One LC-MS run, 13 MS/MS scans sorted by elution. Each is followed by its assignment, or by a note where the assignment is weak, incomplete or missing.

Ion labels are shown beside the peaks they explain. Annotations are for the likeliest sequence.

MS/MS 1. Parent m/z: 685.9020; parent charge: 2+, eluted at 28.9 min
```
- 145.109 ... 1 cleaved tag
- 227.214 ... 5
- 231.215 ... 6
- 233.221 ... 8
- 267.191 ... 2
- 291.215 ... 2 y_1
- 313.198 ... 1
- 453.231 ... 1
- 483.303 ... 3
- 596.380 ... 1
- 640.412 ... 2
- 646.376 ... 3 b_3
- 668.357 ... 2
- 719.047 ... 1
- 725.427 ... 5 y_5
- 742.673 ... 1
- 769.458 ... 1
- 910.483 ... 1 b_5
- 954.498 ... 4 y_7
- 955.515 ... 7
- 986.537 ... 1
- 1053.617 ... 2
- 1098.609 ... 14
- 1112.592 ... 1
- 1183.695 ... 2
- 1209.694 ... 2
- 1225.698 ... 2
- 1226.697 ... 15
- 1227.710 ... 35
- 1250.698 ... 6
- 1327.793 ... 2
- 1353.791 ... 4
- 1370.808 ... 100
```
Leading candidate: [+144.1021]-K[+144.1021]NDLELGK[+144.1021] and a sodium ion in place of a proton (+21.982 Da), position not fixed by the fragments
How sure: about even

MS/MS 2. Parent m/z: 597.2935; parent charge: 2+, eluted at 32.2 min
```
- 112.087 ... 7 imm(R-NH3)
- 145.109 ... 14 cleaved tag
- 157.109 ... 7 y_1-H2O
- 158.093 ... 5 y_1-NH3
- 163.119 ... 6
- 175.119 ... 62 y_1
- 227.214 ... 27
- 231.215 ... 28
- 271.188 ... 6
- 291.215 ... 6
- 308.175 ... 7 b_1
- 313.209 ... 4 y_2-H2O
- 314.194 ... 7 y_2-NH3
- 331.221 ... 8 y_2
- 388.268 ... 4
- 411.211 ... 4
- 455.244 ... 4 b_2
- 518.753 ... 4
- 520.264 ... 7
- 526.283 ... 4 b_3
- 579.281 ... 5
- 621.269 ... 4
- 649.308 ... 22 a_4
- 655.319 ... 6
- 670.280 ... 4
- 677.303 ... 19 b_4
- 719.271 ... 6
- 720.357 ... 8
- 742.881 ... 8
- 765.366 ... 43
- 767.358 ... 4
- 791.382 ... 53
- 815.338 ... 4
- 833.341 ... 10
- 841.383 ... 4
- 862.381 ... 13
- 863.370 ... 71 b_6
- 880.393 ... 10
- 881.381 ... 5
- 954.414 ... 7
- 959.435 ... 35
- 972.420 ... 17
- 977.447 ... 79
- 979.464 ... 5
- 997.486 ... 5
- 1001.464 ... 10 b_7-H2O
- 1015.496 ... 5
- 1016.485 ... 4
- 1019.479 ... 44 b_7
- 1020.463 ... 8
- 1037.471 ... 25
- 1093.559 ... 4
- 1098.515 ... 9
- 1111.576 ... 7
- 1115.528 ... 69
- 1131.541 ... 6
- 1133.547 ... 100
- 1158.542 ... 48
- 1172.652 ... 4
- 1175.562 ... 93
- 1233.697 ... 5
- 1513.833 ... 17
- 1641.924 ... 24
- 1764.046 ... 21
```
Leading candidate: [+144.1021]-YFAEADRR with a sodium ion in place of a proton (+21.982 Da) (unlocalised)
How sure: highly likely

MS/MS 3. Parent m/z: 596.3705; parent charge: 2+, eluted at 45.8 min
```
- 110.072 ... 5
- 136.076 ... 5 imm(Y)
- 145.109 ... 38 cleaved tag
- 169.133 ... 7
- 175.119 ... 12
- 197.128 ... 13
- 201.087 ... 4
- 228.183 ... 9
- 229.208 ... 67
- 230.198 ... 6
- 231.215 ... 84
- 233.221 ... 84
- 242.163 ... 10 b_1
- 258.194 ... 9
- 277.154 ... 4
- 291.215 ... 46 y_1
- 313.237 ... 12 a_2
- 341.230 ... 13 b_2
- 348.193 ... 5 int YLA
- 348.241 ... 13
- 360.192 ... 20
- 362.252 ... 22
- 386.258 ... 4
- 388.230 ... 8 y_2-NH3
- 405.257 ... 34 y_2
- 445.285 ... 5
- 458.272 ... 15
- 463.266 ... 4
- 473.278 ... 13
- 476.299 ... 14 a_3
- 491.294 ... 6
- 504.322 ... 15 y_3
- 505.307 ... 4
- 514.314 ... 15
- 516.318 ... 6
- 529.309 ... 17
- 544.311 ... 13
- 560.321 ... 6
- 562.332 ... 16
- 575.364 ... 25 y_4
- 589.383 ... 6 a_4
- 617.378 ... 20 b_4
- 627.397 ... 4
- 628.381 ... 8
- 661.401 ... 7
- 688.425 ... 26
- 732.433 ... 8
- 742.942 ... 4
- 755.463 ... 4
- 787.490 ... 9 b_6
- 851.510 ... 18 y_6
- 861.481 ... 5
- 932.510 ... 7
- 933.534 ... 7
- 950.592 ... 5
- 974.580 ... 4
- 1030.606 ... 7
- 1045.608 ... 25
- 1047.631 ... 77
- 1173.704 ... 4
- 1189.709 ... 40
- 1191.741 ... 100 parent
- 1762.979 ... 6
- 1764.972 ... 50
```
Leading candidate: [+144.1021]-PVYLAVNK[+144.1021]
How sure: almost certain
Mass error: -0.2 ppm
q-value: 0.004

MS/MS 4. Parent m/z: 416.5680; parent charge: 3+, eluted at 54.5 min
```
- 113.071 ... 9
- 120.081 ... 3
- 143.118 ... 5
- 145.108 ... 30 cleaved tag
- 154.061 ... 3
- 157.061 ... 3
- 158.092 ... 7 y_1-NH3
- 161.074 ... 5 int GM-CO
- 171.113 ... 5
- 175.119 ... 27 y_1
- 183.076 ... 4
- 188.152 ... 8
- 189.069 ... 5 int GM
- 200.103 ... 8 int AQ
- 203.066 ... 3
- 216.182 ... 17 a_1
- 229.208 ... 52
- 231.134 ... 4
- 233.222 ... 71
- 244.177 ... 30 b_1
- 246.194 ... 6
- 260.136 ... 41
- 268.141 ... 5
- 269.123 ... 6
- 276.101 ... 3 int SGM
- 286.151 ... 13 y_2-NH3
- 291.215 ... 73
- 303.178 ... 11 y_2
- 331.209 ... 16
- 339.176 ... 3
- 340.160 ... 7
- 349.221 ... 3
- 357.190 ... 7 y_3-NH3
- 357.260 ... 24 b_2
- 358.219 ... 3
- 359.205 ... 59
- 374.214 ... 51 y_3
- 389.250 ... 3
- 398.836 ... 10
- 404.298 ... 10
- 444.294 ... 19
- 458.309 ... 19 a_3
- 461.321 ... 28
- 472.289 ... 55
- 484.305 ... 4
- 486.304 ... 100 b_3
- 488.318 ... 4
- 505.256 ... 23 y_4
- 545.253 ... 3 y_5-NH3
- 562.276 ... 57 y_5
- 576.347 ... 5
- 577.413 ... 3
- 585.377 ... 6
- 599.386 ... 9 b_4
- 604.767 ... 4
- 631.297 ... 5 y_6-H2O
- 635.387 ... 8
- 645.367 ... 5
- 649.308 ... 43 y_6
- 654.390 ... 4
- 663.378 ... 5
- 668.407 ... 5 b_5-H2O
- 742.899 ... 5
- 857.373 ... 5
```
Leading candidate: [+144.1021]-VLEISGMAQR
How sure: almost certain
Mass error: -0.3 ppm
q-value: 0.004

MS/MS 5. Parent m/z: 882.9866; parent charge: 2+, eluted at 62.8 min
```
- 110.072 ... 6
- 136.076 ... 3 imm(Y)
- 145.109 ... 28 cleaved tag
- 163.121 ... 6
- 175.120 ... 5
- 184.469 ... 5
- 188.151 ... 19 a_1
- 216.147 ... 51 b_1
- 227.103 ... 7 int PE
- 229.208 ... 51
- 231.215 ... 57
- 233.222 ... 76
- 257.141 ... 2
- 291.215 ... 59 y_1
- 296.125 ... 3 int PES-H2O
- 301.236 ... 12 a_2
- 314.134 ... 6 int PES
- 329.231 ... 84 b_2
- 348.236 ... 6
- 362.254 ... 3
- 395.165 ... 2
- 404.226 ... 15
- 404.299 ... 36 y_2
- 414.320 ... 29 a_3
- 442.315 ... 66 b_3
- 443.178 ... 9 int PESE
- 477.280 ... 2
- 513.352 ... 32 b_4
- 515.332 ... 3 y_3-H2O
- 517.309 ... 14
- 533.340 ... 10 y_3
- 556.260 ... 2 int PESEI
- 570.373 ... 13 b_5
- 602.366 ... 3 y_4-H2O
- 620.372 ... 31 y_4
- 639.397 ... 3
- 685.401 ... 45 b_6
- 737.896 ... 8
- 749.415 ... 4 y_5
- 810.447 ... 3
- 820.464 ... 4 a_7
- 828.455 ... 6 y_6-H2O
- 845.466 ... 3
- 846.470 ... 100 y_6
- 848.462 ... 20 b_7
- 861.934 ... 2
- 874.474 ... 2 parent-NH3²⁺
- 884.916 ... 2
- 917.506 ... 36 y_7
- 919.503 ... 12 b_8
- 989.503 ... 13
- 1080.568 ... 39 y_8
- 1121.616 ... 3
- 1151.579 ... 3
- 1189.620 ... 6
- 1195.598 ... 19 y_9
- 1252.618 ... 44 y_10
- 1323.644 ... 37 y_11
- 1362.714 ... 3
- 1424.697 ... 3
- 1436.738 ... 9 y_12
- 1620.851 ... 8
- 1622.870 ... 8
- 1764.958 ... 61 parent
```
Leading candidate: [+144.1021]-ALLAGN[+0.9840]YAPESEIK[+144.1021]
How sure: almost certain
Mass error: +2.1 ppm
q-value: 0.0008

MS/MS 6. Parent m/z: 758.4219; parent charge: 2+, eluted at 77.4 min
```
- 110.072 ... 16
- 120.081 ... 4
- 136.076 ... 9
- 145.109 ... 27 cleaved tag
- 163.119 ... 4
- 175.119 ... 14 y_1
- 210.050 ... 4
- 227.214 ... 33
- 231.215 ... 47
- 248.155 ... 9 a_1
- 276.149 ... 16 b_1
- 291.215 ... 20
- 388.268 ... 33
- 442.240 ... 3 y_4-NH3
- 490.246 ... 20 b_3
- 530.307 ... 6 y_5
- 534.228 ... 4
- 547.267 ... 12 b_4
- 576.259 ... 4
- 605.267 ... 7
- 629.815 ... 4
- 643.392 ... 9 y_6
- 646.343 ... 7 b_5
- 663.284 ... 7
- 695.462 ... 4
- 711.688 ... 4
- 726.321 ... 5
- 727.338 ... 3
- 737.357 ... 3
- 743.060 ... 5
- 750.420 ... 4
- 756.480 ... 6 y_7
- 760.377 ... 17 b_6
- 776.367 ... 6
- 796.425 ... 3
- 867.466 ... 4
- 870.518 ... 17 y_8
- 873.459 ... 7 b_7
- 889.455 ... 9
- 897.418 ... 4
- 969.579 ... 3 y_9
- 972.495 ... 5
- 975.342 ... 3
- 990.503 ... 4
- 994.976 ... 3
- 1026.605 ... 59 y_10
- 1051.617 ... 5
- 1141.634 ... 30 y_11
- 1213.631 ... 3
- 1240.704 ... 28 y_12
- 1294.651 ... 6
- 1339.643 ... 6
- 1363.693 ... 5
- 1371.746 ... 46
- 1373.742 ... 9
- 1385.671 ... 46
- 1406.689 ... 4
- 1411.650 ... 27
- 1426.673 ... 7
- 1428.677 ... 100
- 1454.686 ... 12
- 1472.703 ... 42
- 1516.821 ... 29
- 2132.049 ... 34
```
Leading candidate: [+144.1021]-MVN[+0.9840]GVNILANAVR
How sure: almost certain
Mass error: -4.5 ppm
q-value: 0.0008

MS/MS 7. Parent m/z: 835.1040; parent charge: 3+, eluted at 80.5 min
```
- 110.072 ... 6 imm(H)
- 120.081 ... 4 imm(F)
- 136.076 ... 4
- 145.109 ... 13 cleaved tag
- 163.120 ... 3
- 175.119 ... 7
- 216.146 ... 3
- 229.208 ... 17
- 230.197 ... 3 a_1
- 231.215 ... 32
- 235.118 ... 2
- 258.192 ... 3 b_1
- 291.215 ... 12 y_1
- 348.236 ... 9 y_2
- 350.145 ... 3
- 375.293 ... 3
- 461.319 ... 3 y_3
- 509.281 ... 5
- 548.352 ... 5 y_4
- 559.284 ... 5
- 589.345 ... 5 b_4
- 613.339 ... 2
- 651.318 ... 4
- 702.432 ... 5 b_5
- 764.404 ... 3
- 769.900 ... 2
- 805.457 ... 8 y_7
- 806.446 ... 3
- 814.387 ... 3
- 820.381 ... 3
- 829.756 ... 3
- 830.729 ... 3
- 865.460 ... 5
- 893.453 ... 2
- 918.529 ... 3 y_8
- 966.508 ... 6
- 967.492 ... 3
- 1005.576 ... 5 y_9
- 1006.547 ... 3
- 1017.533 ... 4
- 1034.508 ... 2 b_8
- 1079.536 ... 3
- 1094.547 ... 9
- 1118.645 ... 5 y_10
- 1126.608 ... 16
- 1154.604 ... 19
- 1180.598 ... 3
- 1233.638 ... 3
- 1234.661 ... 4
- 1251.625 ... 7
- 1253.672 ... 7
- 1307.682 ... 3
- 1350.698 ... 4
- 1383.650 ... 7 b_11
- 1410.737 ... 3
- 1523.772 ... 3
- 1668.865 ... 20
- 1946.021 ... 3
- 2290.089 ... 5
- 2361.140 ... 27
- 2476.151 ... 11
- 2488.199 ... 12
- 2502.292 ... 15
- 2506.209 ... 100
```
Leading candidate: [+144.1021]-LSPFLN[+0.9840]GC[+57.0215]PHDLSLGAESLGK[+144.1021] picked at isotope +2
How sure: highly likely

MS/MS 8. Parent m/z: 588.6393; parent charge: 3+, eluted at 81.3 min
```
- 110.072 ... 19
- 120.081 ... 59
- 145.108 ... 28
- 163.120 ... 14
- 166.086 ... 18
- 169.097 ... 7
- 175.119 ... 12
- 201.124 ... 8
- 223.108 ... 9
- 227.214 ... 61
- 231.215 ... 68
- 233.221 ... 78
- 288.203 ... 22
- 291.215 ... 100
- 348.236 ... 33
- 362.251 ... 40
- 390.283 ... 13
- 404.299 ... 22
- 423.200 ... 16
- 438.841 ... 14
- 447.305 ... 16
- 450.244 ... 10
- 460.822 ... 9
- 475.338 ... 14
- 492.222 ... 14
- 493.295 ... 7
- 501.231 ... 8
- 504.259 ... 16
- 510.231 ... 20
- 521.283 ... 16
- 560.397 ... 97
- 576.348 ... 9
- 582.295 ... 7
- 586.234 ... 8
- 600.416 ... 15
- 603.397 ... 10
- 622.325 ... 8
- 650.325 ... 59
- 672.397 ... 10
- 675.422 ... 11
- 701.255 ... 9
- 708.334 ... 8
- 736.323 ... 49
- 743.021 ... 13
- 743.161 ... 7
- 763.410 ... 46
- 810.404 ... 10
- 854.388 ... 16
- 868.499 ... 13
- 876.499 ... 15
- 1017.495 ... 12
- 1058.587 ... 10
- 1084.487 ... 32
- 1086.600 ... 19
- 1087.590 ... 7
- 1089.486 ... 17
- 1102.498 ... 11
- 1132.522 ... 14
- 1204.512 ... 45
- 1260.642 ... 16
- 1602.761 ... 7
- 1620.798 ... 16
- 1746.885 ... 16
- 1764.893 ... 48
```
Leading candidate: unknown

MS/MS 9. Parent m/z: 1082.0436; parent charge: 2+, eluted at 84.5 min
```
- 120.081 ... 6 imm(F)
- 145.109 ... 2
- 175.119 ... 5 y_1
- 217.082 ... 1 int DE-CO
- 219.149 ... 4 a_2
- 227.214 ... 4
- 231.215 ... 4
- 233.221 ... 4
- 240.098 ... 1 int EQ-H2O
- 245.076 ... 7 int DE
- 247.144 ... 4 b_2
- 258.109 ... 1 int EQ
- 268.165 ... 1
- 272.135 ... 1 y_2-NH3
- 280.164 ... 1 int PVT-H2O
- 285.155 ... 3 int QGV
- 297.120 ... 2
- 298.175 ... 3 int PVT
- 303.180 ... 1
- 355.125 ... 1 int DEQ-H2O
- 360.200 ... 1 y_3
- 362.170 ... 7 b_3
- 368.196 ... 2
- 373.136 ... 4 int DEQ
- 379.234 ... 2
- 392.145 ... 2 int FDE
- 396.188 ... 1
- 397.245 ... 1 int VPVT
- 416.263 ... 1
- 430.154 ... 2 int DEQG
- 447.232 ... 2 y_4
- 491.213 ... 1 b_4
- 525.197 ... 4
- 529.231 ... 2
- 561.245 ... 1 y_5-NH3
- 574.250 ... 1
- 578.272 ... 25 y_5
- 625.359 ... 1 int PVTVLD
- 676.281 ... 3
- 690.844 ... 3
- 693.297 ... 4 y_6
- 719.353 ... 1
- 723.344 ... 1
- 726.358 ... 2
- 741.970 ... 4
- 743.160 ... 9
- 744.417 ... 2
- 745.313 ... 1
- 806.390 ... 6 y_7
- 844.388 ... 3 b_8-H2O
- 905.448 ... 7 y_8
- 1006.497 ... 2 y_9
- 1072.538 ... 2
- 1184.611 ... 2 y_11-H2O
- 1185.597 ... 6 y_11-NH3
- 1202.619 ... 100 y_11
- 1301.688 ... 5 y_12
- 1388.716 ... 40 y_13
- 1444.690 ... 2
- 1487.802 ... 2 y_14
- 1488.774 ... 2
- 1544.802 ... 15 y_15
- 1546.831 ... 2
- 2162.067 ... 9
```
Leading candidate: VFDEQGVSVPVTVLDMSANR
How sure: almost certain
Mass error: +2.3 ppm

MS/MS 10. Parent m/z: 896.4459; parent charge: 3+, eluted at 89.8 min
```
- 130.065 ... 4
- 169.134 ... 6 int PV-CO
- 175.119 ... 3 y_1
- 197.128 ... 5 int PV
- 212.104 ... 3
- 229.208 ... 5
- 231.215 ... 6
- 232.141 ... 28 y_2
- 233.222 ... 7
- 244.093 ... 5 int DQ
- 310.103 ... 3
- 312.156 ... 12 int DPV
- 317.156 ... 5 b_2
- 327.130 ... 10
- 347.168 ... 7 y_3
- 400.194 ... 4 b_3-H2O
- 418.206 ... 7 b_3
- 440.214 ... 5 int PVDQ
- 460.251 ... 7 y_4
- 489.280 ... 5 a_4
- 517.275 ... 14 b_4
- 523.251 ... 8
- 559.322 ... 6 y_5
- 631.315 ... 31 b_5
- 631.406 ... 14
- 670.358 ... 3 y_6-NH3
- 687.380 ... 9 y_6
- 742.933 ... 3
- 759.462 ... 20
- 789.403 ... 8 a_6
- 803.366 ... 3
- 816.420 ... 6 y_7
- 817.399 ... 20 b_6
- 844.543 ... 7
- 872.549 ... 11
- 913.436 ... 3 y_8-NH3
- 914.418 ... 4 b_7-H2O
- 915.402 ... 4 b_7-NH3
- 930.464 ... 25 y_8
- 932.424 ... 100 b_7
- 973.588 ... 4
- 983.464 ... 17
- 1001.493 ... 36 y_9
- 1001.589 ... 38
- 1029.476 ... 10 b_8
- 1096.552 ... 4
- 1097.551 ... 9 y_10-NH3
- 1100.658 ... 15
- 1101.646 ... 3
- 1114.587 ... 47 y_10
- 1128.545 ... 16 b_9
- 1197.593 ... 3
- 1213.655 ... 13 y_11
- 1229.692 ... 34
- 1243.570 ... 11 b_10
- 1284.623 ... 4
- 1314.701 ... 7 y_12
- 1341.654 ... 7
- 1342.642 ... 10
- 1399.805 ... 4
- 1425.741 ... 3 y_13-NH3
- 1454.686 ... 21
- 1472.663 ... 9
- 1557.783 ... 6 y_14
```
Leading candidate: [+144.1021]-N[+0.9840]GTVNWDPVDQTVLANEQVIDGR picked at isotope +2
How sure: highly likely

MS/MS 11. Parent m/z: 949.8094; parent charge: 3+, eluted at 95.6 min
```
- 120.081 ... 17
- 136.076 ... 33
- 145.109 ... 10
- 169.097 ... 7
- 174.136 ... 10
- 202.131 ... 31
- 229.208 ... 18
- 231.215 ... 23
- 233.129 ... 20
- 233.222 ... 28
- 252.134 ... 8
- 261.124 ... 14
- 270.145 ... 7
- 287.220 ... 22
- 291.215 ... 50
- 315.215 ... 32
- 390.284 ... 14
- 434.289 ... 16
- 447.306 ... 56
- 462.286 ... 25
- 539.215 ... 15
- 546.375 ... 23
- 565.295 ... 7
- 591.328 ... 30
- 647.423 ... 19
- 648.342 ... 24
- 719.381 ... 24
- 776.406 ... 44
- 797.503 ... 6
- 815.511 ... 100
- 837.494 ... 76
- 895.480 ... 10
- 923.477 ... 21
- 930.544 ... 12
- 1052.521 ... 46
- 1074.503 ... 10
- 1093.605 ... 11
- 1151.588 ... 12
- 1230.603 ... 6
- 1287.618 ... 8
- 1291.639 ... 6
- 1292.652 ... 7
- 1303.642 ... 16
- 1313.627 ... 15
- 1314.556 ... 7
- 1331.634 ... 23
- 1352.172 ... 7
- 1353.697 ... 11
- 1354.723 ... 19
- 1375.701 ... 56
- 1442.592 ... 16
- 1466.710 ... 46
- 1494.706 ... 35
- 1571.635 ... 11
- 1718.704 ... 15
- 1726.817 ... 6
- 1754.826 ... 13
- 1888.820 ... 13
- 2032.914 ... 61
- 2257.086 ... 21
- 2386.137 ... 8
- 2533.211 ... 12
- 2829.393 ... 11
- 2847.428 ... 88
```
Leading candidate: none found

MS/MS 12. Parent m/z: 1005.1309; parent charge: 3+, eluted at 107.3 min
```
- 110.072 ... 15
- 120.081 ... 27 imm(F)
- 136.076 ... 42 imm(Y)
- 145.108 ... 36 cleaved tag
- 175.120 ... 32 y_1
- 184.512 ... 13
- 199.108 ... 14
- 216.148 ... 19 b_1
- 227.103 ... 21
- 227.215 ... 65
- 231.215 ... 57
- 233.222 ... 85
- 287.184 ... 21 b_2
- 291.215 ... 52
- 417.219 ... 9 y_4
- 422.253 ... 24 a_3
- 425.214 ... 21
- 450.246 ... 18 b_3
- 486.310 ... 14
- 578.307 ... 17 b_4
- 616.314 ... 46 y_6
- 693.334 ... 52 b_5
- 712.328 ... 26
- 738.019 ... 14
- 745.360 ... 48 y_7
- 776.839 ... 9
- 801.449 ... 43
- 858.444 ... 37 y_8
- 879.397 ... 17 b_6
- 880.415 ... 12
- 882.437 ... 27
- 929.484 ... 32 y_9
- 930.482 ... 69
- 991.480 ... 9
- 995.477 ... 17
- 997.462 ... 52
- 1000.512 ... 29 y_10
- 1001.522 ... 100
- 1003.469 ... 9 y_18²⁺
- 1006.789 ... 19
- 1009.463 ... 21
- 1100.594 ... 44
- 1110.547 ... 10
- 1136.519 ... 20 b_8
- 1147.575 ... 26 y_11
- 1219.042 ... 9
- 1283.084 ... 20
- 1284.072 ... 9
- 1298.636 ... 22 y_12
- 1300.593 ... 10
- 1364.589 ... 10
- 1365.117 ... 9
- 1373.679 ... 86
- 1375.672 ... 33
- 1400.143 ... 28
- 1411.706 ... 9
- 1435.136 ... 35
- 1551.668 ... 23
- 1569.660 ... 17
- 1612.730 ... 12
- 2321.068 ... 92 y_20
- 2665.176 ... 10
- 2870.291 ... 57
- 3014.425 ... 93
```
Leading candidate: [+144.1021]-AAYQDWEQYFTAPEFAALEAQGANR with a sodium ion in place of a proton (+21.982 Da); the site is not settled
How sure: highly likely

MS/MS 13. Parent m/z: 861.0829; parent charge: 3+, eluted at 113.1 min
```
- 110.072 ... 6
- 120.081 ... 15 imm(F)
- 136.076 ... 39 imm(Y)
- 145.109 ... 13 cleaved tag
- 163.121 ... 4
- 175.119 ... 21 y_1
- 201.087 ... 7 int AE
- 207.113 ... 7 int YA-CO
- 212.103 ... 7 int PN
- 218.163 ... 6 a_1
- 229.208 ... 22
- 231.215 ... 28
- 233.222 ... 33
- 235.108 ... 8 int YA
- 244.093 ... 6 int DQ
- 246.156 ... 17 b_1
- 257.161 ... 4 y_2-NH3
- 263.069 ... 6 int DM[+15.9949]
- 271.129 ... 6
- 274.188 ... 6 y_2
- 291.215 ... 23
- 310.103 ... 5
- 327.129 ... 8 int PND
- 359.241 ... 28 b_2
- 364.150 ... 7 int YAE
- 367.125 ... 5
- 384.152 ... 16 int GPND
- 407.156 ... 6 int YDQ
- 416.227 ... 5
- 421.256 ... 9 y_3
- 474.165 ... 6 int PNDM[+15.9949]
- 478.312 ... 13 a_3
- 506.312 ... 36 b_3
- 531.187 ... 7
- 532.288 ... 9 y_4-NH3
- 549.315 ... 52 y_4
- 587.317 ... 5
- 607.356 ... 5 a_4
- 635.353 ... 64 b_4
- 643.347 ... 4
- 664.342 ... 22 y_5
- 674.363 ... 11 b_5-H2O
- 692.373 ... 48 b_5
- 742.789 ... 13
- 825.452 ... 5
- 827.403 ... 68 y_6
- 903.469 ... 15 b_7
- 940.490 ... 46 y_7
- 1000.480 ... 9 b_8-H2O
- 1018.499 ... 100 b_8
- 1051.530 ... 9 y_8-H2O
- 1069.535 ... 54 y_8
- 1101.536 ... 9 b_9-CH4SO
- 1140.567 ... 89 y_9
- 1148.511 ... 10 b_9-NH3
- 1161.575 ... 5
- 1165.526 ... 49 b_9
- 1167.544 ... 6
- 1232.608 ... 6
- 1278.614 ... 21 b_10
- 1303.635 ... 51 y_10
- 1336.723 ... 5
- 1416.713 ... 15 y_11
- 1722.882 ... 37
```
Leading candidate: [+144.1021]-TIFEGPNDM[+15.9949]LYAEIYDQFVR
How sure: almost certain
Mass error: -2.3 ppm
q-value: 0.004

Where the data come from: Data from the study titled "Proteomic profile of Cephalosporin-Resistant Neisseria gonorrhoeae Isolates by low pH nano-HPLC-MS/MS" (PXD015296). The sample was sourced from Neisseria gonorrhoeae. The study compares the whole-cell proteomes of three extended-spectrum cephalosporin-resistant Neisseria gonorrhoeae clinical isolates with the susceptible reference strain ATCC 49226 to explore resistance mechanisms. All four strains were labelled with iTRAQ 4plex, mixed, and fractionated by high-pH reversed-phase chromatography before low-pH nano-LC-MS/MS. Recorded for this sample: material: cells; medium: GC agar; time: 20 h growth; extract: whole-cell lysate, tryptic peptides; itraq channels: reference strain ATCC 49226 (114) and three cephalosporin-resistant clinical isolates (115, 116, 117). The protein sample was treated with trypsin for digestion. Instrument of acquisition: Q Exactive.